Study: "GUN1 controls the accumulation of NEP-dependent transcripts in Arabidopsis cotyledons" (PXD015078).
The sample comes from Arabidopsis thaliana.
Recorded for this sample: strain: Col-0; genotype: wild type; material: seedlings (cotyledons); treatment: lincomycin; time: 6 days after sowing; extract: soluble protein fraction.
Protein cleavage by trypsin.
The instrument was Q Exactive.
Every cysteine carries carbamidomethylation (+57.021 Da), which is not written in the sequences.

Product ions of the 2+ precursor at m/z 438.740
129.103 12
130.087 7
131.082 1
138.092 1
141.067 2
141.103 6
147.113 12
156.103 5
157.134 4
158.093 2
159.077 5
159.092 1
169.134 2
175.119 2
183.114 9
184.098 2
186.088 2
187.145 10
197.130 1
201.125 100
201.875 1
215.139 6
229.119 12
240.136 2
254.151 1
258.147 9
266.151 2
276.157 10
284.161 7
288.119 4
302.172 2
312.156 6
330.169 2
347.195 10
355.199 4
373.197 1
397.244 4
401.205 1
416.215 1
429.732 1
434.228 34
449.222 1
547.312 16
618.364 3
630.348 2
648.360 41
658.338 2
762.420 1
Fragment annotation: {"y_1+ +K": 147.113, "y_2+ +E": 276.157, "y_3+ +A": 347.195, "y_4+ +S": 434.228, "y_5+ +I": 547.312, "y_6+ +T": 648.360, "b_2+ +DL": 229.119, "b_3+ +T": 330.169, "y_1-H2O+": 129.103, "y_1-NH3+": 130.087, "y_2-H2O+": 258.147, "y_4-H2O+": 416.215, "y_6-H2O+": 630.348, "b_3-H2O+": 312.156, "a_2+": 201.125, "a_3+": 302.172, "precursor-H2O++": 429.732, "internal SA-CO": 131.082, "internal SA-H2O": 141.067, "internal SA": 159.077, "internal LT-CO": 187.145, "internal LT-H2O": 197.130, "internal LT": 215.139, "internal SAE": 288.119, "internal ISAE": 401.205}
ID: DLTISAEK
Confidence: 99%
PTMs: none
Molecular formula: C37H65N9O15
Matched intensity: 83%
Cleavages seen: 6 of 7
Stretches of unproven order: D1-L2